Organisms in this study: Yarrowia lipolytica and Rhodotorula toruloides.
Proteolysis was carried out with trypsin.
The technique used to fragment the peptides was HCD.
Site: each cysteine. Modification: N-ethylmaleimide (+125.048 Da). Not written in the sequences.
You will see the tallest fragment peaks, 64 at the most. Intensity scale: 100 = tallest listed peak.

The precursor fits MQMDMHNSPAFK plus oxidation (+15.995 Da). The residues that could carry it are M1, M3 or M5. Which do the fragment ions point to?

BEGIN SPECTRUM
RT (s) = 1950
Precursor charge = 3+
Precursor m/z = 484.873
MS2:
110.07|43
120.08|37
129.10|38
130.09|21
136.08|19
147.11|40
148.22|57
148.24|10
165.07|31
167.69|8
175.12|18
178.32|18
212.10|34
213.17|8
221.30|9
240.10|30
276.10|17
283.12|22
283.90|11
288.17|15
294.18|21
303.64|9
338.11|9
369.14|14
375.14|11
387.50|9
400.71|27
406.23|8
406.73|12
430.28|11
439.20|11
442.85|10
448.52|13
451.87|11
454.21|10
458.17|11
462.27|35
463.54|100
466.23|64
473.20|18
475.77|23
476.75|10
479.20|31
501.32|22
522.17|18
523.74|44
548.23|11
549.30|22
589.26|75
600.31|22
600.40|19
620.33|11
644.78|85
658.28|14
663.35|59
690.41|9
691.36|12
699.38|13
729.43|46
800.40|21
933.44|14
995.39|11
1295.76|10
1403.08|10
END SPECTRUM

The site that agrees with b2 at 276.10 and y10++ at 589.26 is M1 and not M3. Ion evidence (y8++ at 466.23, y9++ at 523.74 and y10++ at 589.26) fits M1, not M5. Site: M1. Peptide: M(ox)QMDMHNSPAFK.

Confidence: 99%
Peak annotations: 110.07 -> imm(H), 120.08 -> imm(F), 129.10 -> y1-H2O, 130.09 -> y1-NH3, 147.11 -> y1, 212.10 -> b2-CH4SO, 276.10 -> b2, 294.18 -> y2, 400.71 -> y7++, 458.17 -> b4-CH4SO, 462.27 -> y4, 463.54 -> p-CH4SO+++, 466.23 -> y8++, 479.20 -> p-NH3+++, 522.17 -> b4, 523.74 -> y9++, 549.30 -> y5, 589.26 -> y10++, 644.78 -> y11-NH3++, 663.35 -> y6, 800.40 -> y7